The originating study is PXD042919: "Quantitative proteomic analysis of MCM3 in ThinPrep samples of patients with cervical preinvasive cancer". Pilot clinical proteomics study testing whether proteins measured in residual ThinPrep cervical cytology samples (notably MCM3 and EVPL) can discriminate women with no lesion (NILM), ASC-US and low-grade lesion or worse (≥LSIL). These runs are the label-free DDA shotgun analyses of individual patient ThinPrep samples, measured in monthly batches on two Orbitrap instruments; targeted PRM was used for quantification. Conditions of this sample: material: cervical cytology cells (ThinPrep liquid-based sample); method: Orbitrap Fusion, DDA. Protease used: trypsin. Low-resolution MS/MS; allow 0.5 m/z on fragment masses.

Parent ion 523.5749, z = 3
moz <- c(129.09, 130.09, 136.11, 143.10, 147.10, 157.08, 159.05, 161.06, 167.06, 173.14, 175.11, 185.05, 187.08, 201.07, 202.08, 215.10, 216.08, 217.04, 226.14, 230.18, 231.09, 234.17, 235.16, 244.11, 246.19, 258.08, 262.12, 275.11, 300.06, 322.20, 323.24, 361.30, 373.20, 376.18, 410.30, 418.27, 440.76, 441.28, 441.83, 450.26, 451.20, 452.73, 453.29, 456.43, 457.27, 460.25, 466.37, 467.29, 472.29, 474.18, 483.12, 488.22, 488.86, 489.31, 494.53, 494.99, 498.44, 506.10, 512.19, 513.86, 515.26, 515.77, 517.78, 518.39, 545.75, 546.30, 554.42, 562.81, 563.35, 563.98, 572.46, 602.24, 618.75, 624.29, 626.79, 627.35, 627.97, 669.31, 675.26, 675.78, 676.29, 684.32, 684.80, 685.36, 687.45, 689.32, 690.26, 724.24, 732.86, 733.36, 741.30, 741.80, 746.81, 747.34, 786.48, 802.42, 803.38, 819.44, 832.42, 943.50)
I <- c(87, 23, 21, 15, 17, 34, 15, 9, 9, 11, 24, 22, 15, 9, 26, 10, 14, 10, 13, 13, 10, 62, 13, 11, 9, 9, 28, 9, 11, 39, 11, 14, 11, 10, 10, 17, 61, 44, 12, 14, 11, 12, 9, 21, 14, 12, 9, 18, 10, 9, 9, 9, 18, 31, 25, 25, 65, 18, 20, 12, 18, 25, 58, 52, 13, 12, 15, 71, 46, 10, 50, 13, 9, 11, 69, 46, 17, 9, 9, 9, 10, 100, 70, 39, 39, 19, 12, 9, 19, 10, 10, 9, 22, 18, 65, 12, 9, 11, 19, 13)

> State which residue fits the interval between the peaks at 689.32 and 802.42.
Subtraction gives 113.10, which matches the residue mass of leucine or isoleucine (L/I) (113.08).

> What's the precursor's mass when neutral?
It comes to 1567.703 Da, via (m/z − 1.00728) × 3.

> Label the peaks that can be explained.
y1: 175.11
y2: 322.20
y6^2+: 440.76
y7^2+: 498.44
y8^2+: 562.81
y9^2+: 626.79
y10^2+: 684.32
y11^2+: 741.30
b2: 202.08
b6: 689.32
b7: 802.42
b10^2+: 624.29
y1-18: 157.08
precursor-18^3+: 517.78

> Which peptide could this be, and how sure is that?
SNDKEDLC(+57.02)REFR
Confidence in the match: 0.99

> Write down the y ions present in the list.
y1, y2, y6, y7, y8, y9, y10 and y11.